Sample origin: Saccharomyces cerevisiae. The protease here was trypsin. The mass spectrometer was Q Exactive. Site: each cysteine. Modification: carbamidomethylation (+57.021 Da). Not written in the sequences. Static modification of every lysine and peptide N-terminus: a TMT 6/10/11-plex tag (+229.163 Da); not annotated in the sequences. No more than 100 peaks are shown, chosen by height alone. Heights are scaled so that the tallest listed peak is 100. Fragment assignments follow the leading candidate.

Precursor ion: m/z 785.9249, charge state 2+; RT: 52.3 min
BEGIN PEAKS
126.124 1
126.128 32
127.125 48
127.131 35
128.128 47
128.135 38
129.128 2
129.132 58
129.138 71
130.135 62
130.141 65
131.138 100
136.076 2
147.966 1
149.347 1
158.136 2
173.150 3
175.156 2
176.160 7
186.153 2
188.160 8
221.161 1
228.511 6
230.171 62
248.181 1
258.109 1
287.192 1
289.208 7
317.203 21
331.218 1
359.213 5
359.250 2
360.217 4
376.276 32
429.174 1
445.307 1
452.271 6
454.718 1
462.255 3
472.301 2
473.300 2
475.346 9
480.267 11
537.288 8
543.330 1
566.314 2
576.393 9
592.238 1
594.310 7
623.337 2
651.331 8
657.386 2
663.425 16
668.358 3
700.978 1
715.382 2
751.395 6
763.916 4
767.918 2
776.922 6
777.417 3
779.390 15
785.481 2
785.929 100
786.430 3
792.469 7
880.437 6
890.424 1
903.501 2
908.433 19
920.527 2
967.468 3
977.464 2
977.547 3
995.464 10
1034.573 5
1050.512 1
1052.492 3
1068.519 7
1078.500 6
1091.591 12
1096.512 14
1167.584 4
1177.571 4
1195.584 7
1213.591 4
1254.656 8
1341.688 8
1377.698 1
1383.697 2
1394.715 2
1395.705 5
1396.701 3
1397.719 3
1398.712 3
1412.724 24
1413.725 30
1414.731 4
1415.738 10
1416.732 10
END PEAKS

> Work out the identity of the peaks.
mz,ion
376.276,y1
475.346,y2
576.393,y3
663.425,y4
792.469,y5
920.527,y6
977.547,y7
1034.573,y8
1091.591,y9
1254.656,y10
317.203,b1
480.267,b2
537.288,b3
594.310,b4
651.331,b5
779.390,b6
908.433,b7
995.464,b8
1096.512,b9
1195.584,b10
359.250,y1-NH3
903.501,y6-NH3
462.255,b2-H2O
890.424,b7-H2O
1078.500,b9-H2O
1177.571,b10-H2O
289.208,a1
452.271,a2
566.314,a4
623.337,a5
751.395,a6
880.437,a7
967.468,a8
1068.519,a9
1167.584,a10
776.922,prec-H2O 2+
785.929,prec 2+
258.109,int. QE
136.076,imm(Y)
230.171,intact tag
126.124,reporter
126.128,reporter
127.125,reporter
127.131,reporter
128.128,reporter
128.135,reporter
129.128,reporter
129.132,reporter
129.138,reporter
130.135,reporter
130.141,reporter
131.138,reporter
777.417,prec-H2O 2+ M+1
786.430,prec 2+ M+1

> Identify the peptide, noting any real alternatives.
  SYGGGQESTVK [almost certain, 99%]

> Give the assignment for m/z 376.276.
Ion: y1. m/z: 376.276. Corresponds to the last residue (K), charge 1+.

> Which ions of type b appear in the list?
b1, b2, b3, b4, b5, b6, b7, b8, b9 and b10.